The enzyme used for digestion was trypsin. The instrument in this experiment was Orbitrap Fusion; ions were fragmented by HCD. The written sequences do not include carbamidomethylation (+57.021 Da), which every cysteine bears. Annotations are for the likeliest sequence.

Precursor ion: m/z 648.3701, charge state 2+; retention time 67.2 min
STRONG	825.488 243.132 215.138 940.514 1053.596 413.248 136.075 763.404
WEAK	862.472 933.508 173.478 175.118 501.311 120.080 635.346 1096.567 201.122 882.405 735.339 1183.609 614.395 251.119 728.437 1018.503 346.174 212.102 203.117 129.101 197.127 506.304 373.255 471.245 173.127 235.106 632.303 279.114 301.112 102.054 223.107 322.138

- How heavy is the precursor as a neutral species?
  1294.726 Da, the result of (m/z minus 1.00728) times 2.

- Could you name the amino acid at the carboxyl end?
  The residue is arginine (R).

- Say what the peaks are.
  E immonium = 102.054, y1 = 175.118, internal PN = 212.102, a2 = 215.138, b2 = 243.132, y3 = 373.255, y7(2+) = 413.248, b4 = 471.245, y4 = 501.311, y5 = 614.395, y6 = 728.437, y7 = 825.488, y8 = 940.514, y9 = 1053.596

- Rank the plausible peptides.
  LEIDPNIQVVR
Posterior probability: 99%
Could also be: none found

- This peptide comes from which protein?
  Keratin, type II cytoskeletal 8 (H4Q32_015947, A0ABQ8LGT7), residues 157 to 167 (shared; other genes: 1).

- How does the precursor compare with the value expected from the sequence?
  A theoretical m/z of 648.3695 puts the error at +0.9 ppm.

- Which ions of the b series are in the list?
  b2 and b4.